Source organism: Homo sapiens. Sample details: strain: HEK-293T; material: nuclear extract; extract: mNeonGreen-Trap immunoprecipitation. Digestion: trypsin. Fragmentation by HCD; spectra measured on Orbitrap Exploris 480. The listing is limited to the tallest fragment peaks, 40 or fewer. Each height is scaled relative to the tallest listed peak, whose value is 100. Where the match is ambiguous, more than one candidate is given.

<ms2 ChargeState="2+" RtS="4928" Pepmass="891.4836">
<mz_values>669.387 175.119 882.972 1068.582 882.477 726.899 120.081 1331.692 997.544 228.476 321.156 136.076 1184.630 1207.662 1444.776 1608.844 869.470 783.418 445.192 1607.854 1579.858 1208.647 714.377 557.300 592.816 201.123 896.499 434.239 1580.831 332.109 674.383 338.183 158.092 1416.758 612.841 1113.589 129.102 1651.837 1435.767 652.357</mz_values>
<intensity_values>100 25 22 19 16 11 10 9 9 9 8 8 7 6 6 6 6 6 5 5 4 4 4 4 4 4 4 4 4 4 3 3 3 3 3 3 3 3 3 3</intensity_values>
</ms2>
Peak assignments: {"y11^2": 669.39, "y1": 175.12, "p-NH3^2": 882.97, "y9": 1068.58, "p-H2O^2": 882.48, "y12^2": 726.90, "imm. F": 120.08, "b12": 1331.69, "y8": 997.54, "y2-NH3": 321.16, "imm. Y": 136.08, "b11": 1184.63, "y10-NH3": 1207.66, "b13": 1444.78, "b14+i": 1608.84, "y6": 783.42, "b4": 445.19, "b14": 1607.85, "b6": 714.38, "b10^2": 557.30, "b11^2": 592.82, "b2": 201.12, "y7": 896.50, "y3-NH3": 434.24, "SED internal": 332.11, "y2": 338.18, "y1-NH3": 158.09, "y10^2": 612.84, "b10": 1113.59, "y14-NH3": 1651.84, "y12-NH3": 1435.77}
Plausible peptides:
  ISEDLRATLNAFLYR: 0.99
PTMs: none | Molecular formula: C80H128N22O24 | Monoisotopic mass: 1780.9472 Da | Explained intensity: 89% | Bonds covered: 13 of 14 | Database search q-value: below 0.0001 | Order not fixed by the main ion series: I1-S2